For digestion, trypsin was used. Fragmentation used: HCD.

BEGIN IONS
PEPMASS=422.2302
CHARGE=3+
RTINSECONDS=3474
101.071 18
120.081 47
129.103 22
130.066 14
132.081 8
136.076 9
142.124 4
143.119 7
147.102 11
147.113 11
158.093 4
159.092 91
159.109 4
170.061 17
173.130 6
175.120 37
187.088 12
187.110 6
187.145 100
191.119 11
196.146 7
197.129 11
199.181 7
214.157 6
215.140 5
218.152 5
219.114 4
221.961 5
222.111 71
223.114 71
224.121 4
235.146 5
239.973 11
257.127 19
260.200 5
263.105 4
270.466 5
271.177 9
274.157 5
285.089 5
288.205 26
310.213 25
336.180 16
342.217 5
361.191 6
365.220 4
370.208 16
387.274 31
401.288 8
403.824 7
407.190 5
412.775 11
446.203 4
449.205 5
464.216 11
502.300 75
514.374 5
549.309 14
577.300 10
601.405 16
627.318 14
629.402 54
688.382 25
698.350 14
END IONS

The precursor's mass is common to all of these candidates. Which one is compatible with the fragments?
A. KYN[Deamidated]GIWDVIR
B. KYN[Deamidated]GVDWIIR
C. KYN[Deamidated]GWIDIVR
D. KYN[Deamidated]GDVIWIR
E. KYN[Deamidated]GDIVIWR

Answer: A (KYN[Deamidated]GIWDVIR).

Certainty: almost certain
Annotated peaks: {"159.092": "imm W", "502.300": "y4", "175.120": "y1", "387.274": "y3", "288.205": "y2", "688.382": "y5", "336.180": "y5-NH3(2+)", "549.309": "a5", "464.216": "b4", "577.300": "b5", "271.177": "y2-NH3", "136.076": "imm Y", "449.205": "YN[Deamidated]GI internal", "407.190": "b3", "274.157": "b2-H2O", "158.093": "y1-NH3", "446.203": "b4-H2O"}